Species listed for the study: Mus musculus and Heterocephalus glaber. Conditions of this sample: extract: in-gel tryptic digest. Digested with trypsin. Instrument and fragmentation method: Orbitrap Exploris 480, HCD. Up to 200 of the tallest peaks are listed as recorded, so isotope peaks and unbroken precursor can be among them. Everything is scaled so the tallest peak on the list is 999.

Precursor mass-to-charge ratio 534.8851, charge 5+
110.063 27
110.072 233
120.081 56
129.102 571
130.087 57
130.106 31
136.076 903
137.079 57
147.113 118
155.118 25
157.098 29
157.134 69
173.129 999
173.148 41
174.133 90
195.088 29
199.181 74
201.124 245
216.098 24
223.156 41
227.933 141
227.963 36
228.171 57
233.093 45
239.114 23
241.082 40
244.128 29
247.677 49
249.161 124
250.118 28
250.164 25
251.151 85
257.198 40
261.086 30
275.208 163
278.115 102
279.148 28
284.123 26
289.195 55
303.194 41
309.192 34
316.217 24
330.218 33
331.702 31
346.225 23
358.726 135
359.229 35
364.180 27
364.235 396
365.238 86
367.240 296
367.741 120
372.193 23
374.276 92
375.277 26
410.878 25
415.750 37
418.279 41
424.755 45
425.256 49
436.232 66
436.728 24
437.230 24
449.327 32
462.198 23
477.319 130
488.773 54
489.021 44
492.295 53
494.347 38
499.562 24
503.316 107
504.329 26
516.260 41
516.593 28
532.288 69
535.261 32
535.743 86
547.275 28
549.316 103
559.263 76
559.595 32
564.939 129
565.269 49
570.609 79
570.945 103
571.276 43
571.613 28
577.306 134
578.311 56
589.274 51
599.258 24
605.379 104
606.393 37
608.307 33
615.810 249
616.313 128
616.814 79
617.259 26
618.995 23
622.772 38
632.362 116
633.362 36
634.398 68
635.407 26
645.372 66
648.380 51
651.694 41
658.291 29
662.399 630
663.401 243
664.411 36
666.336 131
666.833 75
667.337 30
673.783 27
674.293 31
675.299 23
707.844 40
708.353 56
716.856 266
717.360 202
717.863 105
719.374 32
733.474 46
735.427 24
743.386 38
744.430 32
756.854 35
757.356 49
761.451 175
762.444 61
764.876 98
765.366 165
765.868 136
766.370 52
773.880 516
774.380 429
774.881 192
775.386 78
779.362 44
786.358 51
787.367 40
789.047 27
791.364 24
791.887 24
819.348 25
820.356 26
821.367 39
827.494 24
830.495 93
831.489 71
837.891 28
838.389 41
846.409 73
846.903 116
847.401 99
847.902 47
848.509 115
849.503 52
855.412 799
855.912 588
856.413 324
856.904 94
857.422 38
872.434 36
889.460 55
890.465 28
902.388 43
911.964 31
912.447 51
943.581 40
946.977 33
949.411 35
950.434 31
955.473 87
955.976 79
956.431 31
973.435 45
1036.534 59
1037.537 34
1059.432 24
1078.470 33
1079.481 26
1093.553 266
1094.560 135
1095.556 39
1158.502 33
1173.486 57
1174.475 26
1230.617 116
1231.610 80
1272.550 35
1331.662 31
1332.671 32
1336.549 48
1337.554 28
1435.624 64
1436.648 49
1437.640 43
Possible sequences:
* LLHIQGVSLYNTTHGFQEEEVKK (confidence 99%)
Molecular formula: C120H188N32O37; Calculated mass: 2669.3813 Da; Error: +2.9 ppm; Explained intensity: 74%; Backbone bonds with an ion: 19 of 22; Order not fixed by the main ion series: L1-H3, Q17-E18
Identified fragments: 110.072 (imm. H), 120.081 (imm. F), 129.102 (y1-H2O), 130.087 (y1-NH3), 130.106 (y1-H2O isotope), 136.076 (imm. Y), 137.079 (imm. Y isotope), 147.113 (y1), 157.098 (int GV), 173.129 (int SL-CO), 174.133 (int SL-CO isotope), 195.088 (int HG), 199.181 (a2), 201.124 (int SL), 216.098 (int NT), 223.156 (int LH-CO), 228.171 (int VK), 239.114 (int TH), 244.128 (int GVS), 250.118 (int YN-CO), 251.151 (int LH), 257.198 (y2-H2O), 275.208 (y2), 278.115 (int YN), 303.194 (b5++), 331.702 (b6++), 346.225 (b3-H2O), 364.235 (b3), 365.238 (b3 isotope), 374.276 (y3), 375.277 (y3 isotope), 410.878 (y10+++), 415.750 (b8-H2O++), 424.755 (b8++), 436.232 (y7-H2O++), 436.728 (y7-NH3++), 437.230 (y7-NH3++ isotope), 449.327 (a4), 462.198 (int GFQE), 477.319 (b4), 492.295 (int LHIQ), 503.316 (y4), 516.260 (y13+++), 516.593 (y13+++ isotope), 547.275 (y9++), 570.609 (y14+++), 570.945 (y14+++ isotope), 571.276 (y14+++ 2nd isotope), 571.613 (y14+++ 3rd isotope), 605.379 (b5), 608.307 (y15+++), 615.810 (y10++), 616.313 (y10++ isotope), 616.814 (y10++ 2nd isotope), 632.362 (y5), 633.362 (y5 isotope), 645.372 (b6-NH3), 662.399 (b6), 663.401 (b6 isotope), 664.411 (b6 2nd isotope), 666.336 (y11++), 666.833 (y11++ isotope), 667.337 (y11++ 2nd isotope), 707.844 (y12-H2O++), 708.353 (y12-NH3++), 716.856 (y12++), 717.360 (y12++ isotope), 717.863 (y12++ 2nd isotope), 743.386 (y6-H2O), 764.876 (y13-H2O++), 765.366 (y13-NH3++), 765.868 (y13-NH3++ isotope), 766.370 (y13-NH3++ 2nd isotope), 773.880 (y13++), 774.380 (y13++ isotope), 774.881 (y13++ 2nd isotope), 775.386 (y13++ 3rd isotope), 830.495 (b8-H2O), 846.409 (y14-H2O++), 846.903 (y14-NH3++), 847.401 (y14-NH3++ isotope), 847.902 (y14-NH3++ 2nd isotope), 848.509 (b8), 855.412 (y14++), 855.912 (y14++ isotope), 856.413 (y14++ 2nd isotope), 872.434 (y7-NH3), 889.460 (y7), 890.465 (y7 isotope), 911.964 (y15++), 943.581 (b9-H2O), 946.977 (b17-NH3++), 955.473 (y16++), 955.976 (y16++ isotope), 1036.534 (y8), 1037.537 (y8 isotope), 1093.553 (y9), 1094.560 (y9 isotope), 1095.556 (y9 2nd isotope), 1230.617 (y10), 1231.610 (y10 isotope), 1331.662 (y11), 1332.671 (y11 isotope)